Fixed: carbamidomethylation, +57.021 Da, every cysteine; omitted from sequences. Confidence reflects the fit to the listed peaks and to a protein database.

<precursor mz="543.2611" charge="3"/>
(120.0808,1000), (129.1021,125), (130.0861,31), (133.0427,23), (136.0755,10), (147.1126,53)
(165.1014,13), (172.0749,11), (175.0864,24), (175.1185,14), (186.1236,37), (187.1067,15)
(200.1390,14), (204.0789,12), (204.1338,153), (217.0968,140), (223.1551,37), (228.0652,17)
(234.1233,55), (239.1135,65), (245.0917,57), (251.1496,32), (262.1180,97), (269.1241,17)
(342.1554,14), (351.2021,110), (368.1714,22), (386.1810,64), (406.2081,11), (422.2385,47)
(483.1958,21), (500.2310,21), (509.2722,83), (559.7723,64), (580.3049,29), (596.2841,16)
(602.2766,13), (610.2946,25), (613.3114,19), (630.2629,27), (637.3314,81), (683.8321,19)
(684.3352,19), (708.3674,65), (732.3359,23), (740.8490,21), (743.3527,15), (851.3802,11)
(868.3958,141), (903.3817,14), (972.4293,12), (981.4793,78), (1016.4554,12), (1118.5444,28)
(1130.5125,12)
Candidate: FNFTHICAGASAFGK, near certain
Mods: only the fixed ones | Monoisotopic mass: 1626.7613 Da | Precursor error: +0.1 ppm | Observed mass: 1626.761 Da
Ions assigned:
immonium F: 120.0808
y1-H2O: 129.1021
y1-NH3: 130.0861
immonium C(cam): 133.0427
y1: 147.1126
y2-H2O: 186.1236
y2-NH3: 187.1067
y2: 204.1338
internal HI-CO: 223.1551
a2: 234.1233
internal TH: 239.1135
b2-NH3: 245.0917
internal HI: 251.1496
b2: 262.1180
y3: 351.2021
internal FTH-H2O: 368.1714
internal FTH: 386.1810
y4: 422.2385
internal NFTH: 500.2310
y5: 509.2722
y11²⁺: 559.7723
y6: 580.3049
y12²⁺: 610.2946
b5-NH3: 630.2629
y7: 637.3314
y13²⁺: 683.8321
y13²⁺ 13C: 684.3352
y8: 708.3674
b14-H2O²⁺: 732.3359
y14²⁺: 740.8490
b6-NH3: 743.3527
y9: 868.3958
b7-NH3: 903.3817
y10: 981.4793
y11: 1118.5444

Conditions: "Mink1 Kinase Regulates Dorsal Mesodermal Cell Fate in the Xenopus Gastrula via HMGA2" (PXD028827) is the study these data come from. The sample under study is from Xenopus tropicalis. Spectra were acquired on LTQ Orbitrap Elite.